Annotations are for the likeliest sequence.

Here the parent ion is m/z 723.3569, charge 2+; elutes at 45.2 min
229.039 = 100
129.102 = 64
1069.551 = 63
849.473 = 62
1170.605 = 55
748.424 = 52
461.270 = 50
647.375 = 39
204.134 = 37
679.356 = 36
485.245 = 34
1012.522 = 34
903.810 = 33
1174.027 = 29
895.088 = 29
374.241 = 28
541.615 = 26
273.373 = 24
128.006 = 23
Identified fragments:
ion	m/z
y1-H2O	129.102
y2	204.134
y4	374.241
y5	461.270
y7	647.375
y8	748.424
y9	849.473
y10	1012.522
y11	1069.551
y12	1170.605
Peptide call: SSTTGYTTSVSGLGK
Posterior probability: 99%
Chemical formula: C60H100N16O25; Error: -3.7 ppm; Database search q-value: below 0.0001; Source protein: Serine/threonine-protein phosphatase 4 regulatory subunit 4 (PPP4R4, Q6NUP7); Protein positions: 795-809; Neutral mass: 1444.699 Da

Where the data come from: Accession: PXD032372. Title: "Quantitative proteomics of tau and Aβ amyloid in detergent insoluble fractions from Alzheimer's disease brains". Species: Homo sapiens. Sample details: material: frontal cortex; clinical group: Alzheimer's disease. The enzyme used for digestion was trypsin. Fragment spectra were generated by HCD and measured on Orbitrap Eclipse.